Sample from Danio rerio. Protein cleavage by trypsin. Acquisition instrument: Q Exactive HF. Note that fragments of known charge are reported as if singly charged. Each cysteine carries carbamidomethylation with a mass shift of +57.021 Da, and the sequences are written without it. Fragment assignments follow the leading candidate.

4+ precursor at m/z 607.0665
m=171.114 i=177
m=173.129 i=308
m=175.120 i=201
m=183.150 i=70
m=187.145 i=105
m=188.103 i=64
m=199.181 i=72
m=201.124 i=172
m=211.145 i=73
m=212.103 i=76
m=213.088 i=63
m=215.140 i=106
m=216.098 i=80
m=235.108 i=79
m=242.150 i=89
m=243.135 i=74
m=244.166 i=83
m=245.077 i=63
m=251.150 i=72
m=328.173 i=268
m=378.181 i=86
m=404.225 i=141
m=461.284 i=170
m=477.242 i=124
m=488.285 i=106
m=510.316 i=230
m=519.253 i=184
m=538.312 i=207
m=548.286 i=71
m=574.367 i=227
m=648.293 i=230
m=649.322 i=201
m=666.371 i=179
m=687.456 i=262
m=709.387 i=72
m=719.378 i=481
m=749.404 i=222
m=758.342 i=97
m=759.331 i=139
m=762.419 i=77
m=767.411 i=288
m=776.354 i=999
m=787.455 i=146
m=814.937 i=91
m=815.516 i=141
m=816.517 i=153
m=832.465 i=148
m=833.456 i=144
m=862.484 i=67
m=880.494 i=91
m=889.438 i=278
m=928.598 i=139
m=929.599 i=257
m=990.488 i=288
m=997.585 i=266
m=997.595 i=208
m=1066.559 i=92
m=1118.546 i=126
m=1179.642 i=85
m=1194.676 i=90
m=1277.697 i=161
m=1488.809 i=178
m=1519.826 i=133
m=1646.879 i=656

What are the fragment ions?
  175.120 y1+ +R
  404.225 y3+ +TQ
  519.253 y4+ +D
  648.293 y5+ +E
  776.354 y6+ +Q
  889.438 y7+ +I
  990.488 y8+ +T
  1118.546 y9+ +Q
  328.173 b3+ +GRN
  538.312 b5+ +PL
  666.371 b6+ +Q
  767.411 b7+ +T
  880.494 b8+ +L
  1066.559 b10+ +EG
  1179.642 b11+ +I
  758.342 y6-H2O+
  759.331 y6-NH3+
  749.404 b7-H2O+
  862.484 b8-H2O+
  709.387 b13-H2O++
  510.316 a5+

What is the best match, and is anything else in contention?
GRNPLQTLEGIQQTIQEDTQR 99%